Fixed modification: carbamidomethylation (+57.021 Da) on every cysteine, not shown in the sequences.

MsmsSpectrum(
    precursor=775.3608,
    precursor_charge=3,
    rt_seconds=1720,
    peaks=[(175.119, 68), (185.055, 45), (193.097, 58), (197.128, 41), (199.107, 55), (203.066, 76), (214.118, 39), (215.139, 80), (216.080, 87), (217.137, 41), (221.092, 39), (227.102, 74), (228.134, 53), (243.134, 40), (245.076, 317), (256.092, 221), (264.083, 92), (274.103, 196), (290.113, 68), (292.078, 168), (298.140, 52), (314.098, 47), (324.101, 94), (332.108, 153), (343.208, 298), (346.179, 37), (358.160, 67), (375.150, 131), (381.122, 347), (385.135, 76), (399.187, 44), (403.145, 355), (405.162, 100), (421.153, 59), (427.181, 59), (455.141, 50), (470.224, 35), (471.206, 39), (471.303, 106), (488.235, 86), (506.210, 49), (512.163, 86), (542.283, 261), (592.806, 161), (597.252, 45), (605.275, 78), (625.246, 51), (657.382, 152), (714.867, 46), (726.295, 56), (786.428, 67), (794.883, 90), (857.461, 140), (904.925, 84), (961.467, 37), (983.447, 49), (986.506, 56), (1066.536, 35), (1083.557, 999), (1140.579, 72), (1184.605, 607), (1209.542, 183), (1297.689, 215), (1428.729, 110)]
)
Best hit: ASDEIGYCMITPEAEWKPAR
Confidence: 99%
Not ruled out: nothing close
Mods: only the fixed ones; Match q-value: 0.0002; Source protein: DUF438 domain-containing protein (Cthe_1509, A3DFK8); Taxon: Acetivibrio thermocellus; Observed mass: 2323.061 Da
Peaks accounted for: y1 175.119, internal SD-H2O 185.055, internal GY-CO 193.097, internal IT-H2O 197.128, internal TP 199.107, internal SD 203.066, internal IT 215.139, internal GY 221.092, internal PE 227.102, internal EI 243.134, internal DE 245.076, b3-H2O 256.092, internal CM-CO 264.083, b3 274.103, internal CM 292.078, internal PEA 298.140, internal SDE-H2O 314.098, internal YC 324.101, internal SDE 332.108, y3 343.208, internal MIT 346.179, internal DEI 358.160, a4 375.150, internal GYC 381.122, b4-H2O 385.135, internal TPEA 399.187, b4 403.145, internal CMI 405.162, internal PEAE 427.181, internal YCM 455.141, y4 471.303, internal CMIT 506.210, internal GYCM 512.163, y9^2 542.283, y10^2 592.806, y5 657.382, y12^2 714.867, y6 786.428, y13^2 794.883, y7 857.461, y15^2 904.925, y16^2 961.467, y8 986.506, y9-NH3 1066.536, y9 1083.557, y10 1184.605, y11 1297.689, y12 1428.729

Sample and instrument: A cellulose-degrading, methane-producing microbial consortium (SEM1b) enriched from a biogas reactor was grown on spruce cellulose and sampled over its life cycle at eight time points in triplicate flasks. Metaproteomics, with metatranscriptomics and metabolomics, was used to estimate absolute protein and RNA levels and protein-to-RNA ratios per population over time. Proteins were subjected to digestion with trypsin. For these measurements the instrument was Q Exactive and fragmentation was done by HCD.